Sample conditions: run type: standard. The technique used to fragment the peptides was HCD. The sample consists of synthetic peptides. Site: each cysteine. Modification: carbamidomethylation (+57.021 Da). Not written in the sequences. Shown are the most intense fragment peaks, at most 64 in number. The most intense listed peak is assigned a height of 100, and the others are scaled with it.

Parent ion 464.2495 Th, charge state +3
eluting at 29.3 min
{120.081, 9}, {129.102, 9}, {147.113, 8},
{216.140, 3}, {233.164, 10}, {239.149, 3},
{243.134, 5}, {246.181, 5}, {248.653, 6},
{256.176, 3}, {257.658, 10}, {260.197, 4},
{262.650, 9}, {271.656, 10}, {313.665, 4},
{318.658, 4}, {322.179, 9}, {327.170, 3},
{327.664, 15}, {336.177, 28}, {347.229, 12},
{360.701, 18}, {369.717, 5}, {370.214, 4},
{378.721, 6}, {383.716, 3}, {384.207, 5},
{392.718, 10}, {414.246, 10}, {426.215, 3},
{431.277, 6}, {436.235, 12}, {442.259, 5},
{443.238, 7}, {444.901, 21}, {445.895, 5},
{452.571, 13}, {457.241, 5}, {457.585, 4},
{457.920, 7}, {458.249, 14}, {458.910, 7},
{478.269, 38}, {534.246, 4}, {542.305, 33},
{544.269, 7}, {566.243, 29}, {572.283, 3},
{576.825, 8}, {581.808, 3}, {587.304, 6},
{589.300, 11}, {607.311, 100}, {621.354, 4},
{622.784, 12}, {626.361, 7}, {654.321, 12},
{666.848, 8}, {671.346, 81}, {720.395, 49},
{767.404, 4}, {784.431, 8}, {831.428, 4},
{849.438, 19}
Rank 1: VRASQELEMSLK
Estimated confidence: very high
Mods: none | Elemental formula: C58H103N17O20S | Mass error: -1.4 ppm | Matched intensity: 70% | Cleavages seen: 9 of 11 | Measured neutral mass: 1389.727 Da | Order not shown by the fragments: V1-R2, A3-S4
Peaks accounted for: 607.311 y5; 671.346 b6; 720.395 y6; 478.269 y4; 542.305 b5; 336.177 b6^2+; 849.438 y7; 360.701 y6^2+; 327.664 b6-NH3^2+; 458.249 parent-H2O^3+; 654.321 b6-NH3; 347.229 y3; 589.300 y5-H2O; 392.718 b7^2+; 271.656 b5^2+; 414.246 b4; 120.081 b2-NH3^2+; 262.650 b5-H2O^2+; 129.102 y1-H2O; 784.431 b7; 147.113 y1; 443.238 int(RASQ); 457.241 b8^2+; 243.134 int(EL); 384.207 b7-NH3^2+; 831.428 y7-H2O; 260.197 y2; 767.404 b7-NH3; 256.176 b2; 327.170 b6-H2O^2+; 383.716 b7-H2O^2+; 239.149 b2-NH3